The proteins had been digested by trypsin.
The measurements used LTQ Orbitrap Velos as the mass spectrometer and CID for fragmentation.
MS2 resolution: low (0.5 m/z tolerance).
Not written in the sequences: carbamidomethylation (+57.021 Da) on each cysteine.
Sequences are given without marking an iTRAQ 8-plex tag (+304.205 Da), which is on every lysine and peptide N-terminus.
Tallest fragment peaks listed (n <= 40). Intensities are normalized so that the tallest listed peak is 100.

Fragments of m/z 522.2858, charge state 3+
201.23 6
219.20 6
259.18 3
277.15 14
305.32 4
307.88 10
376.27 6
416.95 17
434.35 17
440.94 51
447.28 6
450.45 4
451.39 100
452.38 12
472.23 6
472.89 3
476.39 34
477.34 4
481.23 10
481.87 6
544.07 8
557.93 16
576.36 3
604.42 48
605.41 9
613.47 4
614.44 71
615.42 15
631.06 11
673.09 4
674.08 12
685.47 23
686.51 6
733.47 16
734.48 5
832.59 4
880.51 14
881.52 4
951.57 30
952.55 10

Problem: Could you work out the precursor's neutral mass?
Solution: From (m/z − 1.00728) × 3 we get 1563.836 Da.

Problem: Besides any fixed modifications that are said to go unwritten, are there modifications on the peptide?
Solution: Yes. Modification entry: oxidation on M5.

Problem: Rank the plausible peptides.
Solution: EAVEM[+15.9949]AYK
Posterior probability: 99%

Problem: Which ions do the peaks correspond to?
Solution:
451.39	y1
614.44	y2
307.88	y2 2+
685.47	y3
832.59	y4
416.95	y4 2+
481.23	y5 2+
434.35	b1
604.42	b3
733.47	b4
880.51	b5
440.94	b5 2+
951.57	b6
476.39	b6 2+
576.36	a3
452.38	y1 iso1
605.41	b3 iso1
615.42	y2 iso1
686.51	y3 iso1
734.48	b4 iso1
881.52	b5 iso1
952.55	b6 iso1

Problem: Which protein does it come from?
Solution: Ubiquitin carboxyl-terminal hydrolase 47 (Usp47, A0A8I6A571, Rattus norvegicus), residues 656 to 663; number of other genes with the same peptide: 1.

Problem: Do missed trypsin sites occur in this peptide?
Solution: Zero missed sites.

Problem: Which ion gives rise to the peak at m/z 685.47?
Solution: m/z 685.47 is labelled y3, which refers to the last 3 residues (AYK), charge 1+.

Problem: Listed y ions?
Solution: y1, y2, y3, y4 and y5.